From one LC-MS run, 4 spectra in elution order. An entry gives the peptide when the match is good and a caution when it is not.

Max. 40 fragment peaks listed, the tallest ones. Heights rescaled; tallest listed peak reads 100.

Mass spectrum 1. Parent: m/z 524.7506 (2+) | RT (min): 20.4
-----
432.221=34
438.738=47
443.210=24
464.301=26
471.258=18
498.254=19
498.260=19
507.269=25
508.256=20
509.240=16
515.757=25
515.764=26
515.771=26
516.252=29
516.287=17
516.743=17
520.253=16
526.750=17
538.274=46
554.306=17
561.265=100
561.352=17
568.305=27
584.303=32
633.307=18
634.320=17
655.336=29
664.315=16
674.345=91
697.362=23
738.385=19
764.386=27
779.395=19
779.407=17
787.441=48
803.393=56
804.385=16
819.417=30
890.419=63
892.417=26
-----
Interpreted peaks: 432.221 y3, 561.265 y4, 674.345 y5, 803.393 y6, 890.419 y7
Assignment: SASELEQER
Match confidence: high, 95%
Calculated monoisotopic mass: 1047.4833 Da | Precursor error: +3.2 ppm | Residues whose order the peaks leave open: S1-A2, Q7-R9
Apparently also in the isolation window: RLPPPPENK (2+, m/z 524.30): 464.301 b4, 561.352 b5, 584.303 y5, 787.441 b7

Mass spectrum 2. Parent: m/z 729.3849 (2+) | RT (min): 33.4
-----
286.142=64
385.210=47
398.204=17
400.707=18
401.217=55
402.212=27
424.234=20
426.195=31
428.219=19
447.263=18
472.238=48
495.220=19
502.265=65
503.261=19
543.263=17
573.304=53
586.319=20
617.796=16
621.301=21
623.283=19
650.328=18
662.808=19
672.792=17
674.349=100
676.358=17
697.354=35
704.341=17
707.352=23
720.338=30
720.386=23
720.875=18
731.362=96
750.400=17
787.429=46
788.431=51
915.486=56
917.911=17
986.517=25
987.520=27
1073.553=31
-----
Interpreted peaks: -
Assignment: unknown

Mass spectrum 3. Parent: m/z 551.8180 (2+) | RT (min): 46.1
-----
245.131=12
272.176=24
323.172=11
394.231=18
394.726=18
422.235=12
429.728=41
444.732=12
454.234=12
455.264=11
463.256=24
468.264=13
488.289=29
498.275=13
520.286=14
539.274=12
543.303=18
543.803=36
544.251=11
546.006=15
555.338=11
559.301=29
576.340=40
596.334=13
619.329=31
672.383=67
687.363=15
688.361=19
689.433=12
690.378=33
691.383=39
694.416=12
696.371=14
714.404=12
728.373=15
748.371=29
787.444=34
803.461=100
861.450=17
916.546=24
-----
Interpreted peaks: 463.256 y4, 576.340 y5, 690.378 y6, 803.461 y7, 916.546 y8, 272.176 a2, 543.303 prec-17^2
Assignment: WILNITNTK
Match confidence: high, 95%
Calculated monoisotopic mass: 1101.6182 Da | Precursor error: +2.9 ppm | Residues whose order the peaks leave open: T6-K9

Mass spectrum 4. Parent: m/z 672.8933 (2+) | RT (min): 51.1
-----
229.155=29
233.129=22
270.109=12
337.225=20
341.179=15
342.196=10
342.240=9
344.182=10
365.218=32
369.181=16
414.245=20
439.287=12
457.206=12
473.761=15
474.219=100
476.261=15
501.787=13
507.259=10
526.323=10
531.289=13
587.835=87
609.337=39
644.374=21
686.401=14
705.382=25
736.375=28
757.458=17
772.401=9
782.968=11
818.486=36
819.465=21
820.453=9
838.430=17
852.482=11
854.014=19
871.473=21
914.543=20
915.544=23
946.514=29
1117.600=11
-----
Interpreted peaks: -
Assignment: unidentified

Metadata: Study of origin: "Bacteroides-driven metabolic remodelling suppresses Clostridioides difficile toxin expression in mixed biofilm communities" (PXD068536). In terms of species, the sample is from Phocaeicola dorei CL02T00C15. The study asks how Bacteroides species change Clostridioides difficile toxin expression in mixed biofilms. Proteomics compares Phocaeicola (Bacteroides) dorei biofilms grown alone with biofilms co-cultured with C. difficile, three biological replicates each. The protease used was trypsin. Spectrometer: timsTOF Pro.